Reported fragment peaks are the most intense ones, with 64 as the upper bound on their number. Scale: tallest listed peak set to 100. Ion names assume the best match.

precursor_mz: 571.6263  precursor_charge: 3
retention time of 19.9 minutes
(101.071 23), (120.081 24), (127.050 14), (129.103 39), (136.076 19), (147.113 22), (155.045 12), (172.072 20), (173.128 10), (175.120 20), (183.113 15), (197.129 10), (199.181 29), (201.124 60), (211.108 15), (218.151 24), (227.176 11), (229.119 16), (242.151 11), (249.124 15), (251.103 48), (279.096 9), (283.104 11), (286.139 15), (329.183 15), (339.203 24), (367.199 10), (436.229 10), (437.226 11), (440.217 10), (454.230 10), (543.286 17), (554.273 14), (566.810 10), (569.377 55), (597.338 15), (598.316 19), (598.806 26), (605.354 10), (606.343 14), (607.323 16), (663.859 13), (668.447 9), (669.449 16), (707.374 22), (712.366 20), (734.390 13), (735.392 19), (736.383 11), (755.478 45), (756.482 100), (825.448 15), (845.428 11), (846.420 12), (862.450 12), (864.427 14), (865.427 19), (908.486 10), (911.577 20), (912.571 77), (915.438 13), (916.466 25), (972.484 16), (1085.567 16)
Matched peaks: 201.124 y2-17; 129.103 y1-18; 598.806 y10-17(2+); 218.151 y2; 101.071 Q immonium; 707.374 y12(2+); 147.113 y1; 172.072 b2; 712.366 y6; 598.316 y10-18(2+); 543.286 y9(2+); 972.484 y8; 1085.567 y9; 607.323 y10(2+); 825.448 y7; 329.183 y3-18; 597.338 y5; 663.859 y11(2+); 155.045 b2-17; 283.104 b3-17; 908.486 y8-64
Sequence: GNQSLQLM(+15.99)IDHLEAK - near certain, 99%
Formula: C72H121N21O25S | Calculated mass: 1711.8563 Da | Error: +0.4 ppm | Explained intensity: 33% | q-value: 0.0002 | From protein: Single-stranded-DNA-specific exonuclease RecJ (VC_2417, Q9KPF1) | Position in protein: 570-584 | Protein's organism: Vibrio cholerae | Precursor neutral mass: 1711.857 Da | Order not fixed by the main ion series: G1-N2, H11-E13

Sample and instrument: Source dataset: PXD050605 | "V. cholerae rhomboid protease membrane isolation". Biological source: Vibrio cholerae O1 biovar El Tor str. N16961. Cells lysed by French Press, membranes pelleted by ultracentrifugation, SDS-PAGE gel cut into 10 bands, in-gel trypsin digestion, nanoLC-MS/MS on Orbitrap Fusion Lumos, data-dependent acquisition. The sample: strain: N16961; material: membrane fraction; fraction: gel band 10. Proteolysis was carried out with trypsin. Mass spectrometer used: Orbitrap Fusion Lumos.